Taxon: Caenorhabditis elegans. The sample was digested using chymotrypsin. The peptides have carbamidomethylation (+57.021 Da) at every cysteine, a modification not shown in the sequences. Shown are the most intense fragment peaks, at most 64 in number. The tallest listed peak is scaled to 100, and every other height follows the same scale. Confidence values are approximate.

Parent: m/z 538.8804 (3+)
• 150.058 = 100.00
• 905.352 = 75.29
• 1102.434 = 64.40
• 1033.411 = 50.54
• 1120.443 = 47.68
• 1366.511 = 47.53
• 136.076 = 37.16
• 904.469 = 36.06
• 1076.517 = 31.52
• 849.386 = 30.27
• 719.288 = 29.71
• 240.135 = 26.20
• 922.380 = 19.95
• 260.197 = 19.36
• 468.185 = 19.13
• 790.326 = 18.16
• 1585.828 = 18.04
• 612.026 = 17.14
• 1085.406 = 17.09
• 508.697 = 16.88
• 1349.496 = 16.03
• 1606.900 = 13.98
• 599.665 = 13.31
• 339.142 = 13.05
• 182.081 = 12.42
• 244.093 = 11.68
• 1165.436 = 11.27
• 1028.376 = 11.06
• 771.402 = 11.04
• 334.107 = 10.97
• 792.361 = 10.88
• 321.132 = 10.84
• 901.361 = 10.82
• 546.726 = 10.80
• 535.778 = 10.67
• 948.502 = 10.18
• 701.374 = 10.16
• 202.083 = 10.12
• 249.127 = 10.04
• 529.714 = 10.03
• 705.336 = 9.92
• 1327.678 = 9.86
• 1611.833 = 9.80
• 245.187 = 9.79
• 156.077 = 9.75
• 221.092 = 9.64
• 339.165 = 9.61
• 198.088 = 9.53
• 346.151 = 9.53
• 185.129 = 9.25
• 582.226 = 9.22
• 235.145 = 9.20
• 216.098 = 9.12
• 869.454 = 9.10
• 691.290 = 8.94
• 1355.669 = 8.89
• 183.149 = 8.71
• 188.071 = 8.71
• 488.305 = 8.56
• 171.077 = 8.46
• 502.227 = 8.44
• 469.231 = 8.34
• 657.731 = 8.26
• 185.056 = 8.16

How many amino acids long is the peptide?
A total of 14 residues.

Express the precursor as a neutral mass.
1613.619 Da. Working: subtract the proton mass 1.00728 from the m/z, then multiply by 3.

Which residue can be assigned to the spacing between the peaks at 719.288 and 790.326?
Taking the difference yields 71.038, in agreement with alanine (A), residue mass 71.037.

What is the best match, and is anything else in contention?
SNHENHADQSMDVM
Posterior probability: 0.99

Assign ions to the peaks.
y1 (150.058); y2 (249.127); b2 (202.083); b3 (339.142); b4 (468.185); b5 (582.226); b6 (719.288); b7 (790.326); b8 (905.352); b9 (1033.411); b10 (1120.443); b12 (1366.511); b2-NH3 (185.056); b3-H2O (321.132); b9-NH3 2+ (508.697); b10-H2O (1102.434); b12-NH3 (1349.496); a6 (691.290); internal QS-H2O (198.088); internal QS (216.098); internal EN (244.093); internal SMD (334.107)

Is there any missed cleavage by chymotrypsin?
None were missed.